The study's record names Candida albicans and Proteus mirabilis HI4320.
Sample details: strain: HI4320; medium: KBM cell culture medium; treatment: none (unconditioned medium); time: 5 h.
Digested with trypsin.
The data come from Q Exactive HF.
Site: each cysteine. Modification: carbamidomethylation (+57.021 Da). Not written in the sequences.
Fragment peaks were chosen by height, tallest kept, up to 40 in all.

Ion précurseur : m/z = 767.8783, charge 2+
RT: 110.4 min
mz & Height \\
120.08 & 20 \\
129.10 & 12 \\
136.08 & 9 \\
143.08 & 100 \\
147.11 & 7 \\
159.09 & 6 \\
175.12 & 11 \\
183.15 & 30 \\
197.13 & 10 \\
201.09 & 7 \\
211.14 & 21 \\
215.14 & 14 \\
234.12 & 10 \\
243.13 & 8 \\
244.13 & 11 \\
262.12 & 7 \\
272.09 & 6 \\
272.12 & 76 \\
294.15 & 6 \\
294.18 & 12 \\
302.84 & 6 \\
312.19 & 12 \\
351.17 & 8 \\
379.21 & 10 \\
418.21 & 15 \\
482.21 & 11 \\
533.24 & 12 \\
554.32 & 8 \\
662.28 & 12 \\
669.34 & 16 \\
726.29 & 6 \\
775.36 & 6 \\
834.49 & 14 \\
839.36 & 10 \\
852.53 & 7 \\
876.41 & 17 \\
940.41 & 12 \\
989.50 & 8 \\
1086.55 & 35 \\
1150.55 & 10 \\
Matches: {"AAELPLTLEDMGM(ox)K": 0.98}
Calculated mass: 1533.7419 Da
Explained intensity: 82%
Source protein: Glycerol dehydrogenase (PMI2766, B4EYT0)
Precursor neutral mass: 1533.742 Da
Matched peaks:
mz,ion
129.10,y1-H2O
143.08,b2
147.11,y1
183.15,int LP-CO
197.13,int LT-H2O
201.09,int AE
211.14,int LP
215.14,int LT
243.13,int EL
244.13,a3
272.12,b3
294.15,y2
294.18,int PLT-H2O
312.19,int PLT
351.17,y3
418.21,y4-CH4SO
482.21,y4
533.24,y5-CH4SO
554.32,int PLTLE
662.28,y6-CH4SO
669.34,int PLTLED
775.36,y7-CH4SO
839.36,y7
876.41,y8-CH4SO
940.41,y8
989.50,y9-CH4SO
1086.55,y10-CH4SO
1150.55,y10